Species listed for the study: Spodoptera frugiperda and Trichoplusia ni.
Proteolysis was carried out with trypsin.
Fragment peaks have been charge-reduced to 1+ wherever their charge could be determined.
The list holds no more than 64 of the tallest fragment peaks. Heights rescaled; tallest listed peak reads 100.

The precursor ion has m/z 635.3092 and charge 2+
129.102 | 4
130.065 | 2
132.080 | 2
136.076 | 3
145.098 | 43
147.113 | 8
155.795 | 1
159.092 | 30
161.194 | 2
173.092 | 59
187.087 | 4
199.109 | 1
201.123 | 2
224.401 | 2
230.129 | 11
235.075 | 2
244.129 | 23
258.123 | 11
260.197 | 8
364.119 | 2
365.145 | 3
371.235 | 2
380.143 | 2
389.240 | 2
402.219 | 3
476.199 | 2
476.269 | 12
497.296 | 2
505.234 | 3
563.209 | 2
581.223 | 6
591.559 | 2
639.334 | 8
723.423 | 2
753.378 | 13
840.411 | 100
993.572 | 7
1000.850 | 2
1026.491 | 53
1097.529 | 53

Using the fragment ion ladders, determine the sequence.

The precursor sits at m/z 635.3092 with charge 2+, so the neutral mass is 1268.604 Da.

y ladder as read from the C-terminus, with water plus a proton (19.018) as the base:
y1 147.113: +128.095 = K
y2 260.197: +113.084 = L/I
y3 389.240: +129.043 = E
y4 476.269: +87.029 = S
y5 639.334: +163.065 = Y
y6 753.378: +114.044 = N
y7 840.411: +87.033 = S
y8 1026.491: +186.080 = W
y9 1097.529: +71.038 = A
Whole peptide (MH+) minus the last y ion: 172.08 = tentatively A + T, order unknown

Start at 1.007 (a proton) and follow the b series from the N-terminus:
b2 173.092: +172.085 = tentatively A + T, order unknown
b3 244.129: +71.037 = A

From these steps alone: [gap 172.085]AWSNYSELK. Leu and Ile weigh the same, so both are written L.

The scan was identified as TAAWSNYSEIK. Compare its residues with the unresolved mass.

172.085 Da is TA, whose residues add up to 172.085.
The peptide's calculated mass is 1268.604 Da.

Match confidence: high
Peak assignments: y(1)-H2O+ = 129.102, immonium Y = 136.076, a(2)+ = 145.098, y(1)+ = 147.113, immonium W = 159.092, b(2)+ = 173.092, AW-CO internal = 230.129, b(3)+ = 244.129, AW internal = 258.123, y(2)+ = 260.197, SNY internal = 365.145, YSE internal = 380.143, y(3)+ = 389.240, y(4)+ = 476.269, y(8)-NH3++ = 505.234, y(5)+ = 639.334, y(6)+ = 753.378, y(7)+ = 840.411, y(8)+ = 1026.491, y(9)+ = 1097.529